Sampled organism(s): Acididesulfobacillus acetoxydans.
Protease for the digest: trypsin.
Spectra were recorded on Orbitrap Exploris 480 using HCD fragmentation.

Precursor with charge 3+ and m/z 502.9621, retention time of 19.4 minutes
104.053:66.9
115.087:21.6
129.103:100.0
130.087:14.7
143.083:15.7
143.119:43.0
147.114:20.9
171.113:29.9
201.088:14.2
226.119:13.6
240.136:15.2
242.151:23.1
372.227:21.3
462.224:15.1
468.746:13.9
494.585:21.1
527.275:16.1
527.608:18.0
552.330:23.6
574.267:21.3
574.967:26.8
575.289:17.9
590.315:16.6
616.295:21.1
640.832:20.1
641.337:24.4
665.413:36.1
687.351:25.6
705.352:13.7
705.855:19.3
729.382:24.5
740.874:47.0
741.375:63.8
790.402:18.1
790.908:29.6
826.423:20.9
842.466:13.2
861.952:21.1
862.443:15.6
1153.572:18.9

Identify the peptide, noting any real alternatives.
- ANRPIIILDEPQK: very strong

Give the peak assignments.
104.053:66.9 n/a
115.087:21.6 n/a
129.103:100.0 y1-H2O
130.087:14.7 y1-NH3
143.083:15.7 n/a
143.119:43.0 n/a
147.114:20.9 y1
171.113:29.9 n/a
201.088:14.2 n/a
226.119:13.6 n/a
240.136:15.2 n/a
242.151:23.1 n/a
372.227:21.3 y3
462.224:15.1 n/a
468.746:13.9 n/a
494.585:21.1 n/a
527.275:16.1 n/a
527.608:18.0 n/a
552.330:23.6 b5
574.267:21.3 n/a
574.967:26.8 n/a
575.289:17.9 n/a
590.315:16.6 n/a
616.295:21.1 y5
640.832:20.1 n/a
641.337:24.4 n/a
665.413:36.1 b6
687.351:25.6 n/a
705.352:13.7 n/a
705.855:19.3 n/a
729.382:24.5 y6
740.874:47.0 n/a
741.375:63.8 n/a
790.402:18.1 n/a
790.908:29.6 n/a
826.423:20.9 n/a
842.466:13.2 y7
861.952:21.1 n/a
862.443:15.6 n/a
1153.572:18.9 n/a

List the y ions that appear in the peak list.
y1, y3, y5, y6 and y7.

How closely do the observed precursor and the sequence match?
Calculated m/z 502.9595 implies an error of +5.2 ppm.